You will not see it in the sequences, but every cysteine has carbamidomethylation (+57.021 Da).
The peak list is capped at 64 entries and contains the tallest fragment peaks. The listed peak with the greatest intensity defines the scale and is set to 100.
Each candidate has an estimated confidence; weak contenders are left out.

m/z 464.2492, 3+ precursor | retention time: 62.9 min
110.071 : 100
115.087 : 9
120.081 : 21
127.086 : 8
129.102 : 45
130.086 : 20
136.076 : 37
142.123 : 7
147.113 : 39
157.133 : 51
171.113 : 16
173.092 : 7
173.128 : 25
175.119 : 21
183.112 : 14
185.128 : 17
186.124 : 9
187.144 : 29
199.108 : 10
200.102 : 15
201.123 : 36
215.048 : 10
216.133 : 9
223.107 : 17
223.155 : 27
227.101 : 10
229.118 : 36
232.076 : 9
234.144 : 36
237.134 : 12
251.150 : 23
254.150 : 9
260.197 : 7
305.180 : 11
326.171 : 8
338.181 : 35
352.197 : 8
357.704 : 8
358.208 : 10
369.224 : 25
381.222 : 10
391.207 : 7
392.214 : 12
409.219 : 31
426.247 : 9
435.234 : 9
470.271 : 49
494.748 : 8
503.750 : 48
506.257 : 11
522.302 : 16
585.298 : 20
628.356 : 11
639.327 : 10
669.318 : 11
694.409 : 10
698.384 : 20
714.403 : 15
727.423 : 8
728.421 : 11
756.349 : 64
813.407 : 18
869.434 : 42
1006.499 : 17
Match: IATVHISYNSASK
ID confidence: confident
Alternatives: none close
Mods: none; Chemical formula: C61H99N17O20; Calculated mass: 1389.7252 Da; Mass error: +0.4 ppm; Backbone bonds with an ion: 11 of 12; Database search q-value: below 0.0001; Order taken from the database: T3-V4
Fragment matches:
147.113: y_1
234.144: y_2
305.180: y_3
392.214: y_4
506.257: y_5
669.318: y_6
756.349: y_7
869.434: y_8
1006.499: y_9
503.750: y_9 2+
639.327: y_12 2+
185.128: b_2
522.302: b_5
129.102: y_1-H2O
130.086: y_1-NH3
216.133: y_2-H2O
494.748: y_9-H2O 2+
157.133: a_2
173.092: int AT
173.128: int TV-CO
183.112: int TV-H2O
201.123: int TV
223.155: int HI-CO
237.134: int VH
251.150: int HI
338.181: int TVH
409.219: int ATVH
110.071: Imm-H
136.076: Imm-Y

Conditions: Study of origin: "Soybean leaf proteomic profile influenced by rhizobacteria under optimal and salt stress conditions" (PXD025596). The specimen is from Glycine max. Experimental condition: material: leaf; setting: growth chamber, vermiculite; time: 28 days after planting. Proteins were cut into peptides with trypsin. Measurements were performed with Q Exactive HF as the instrument.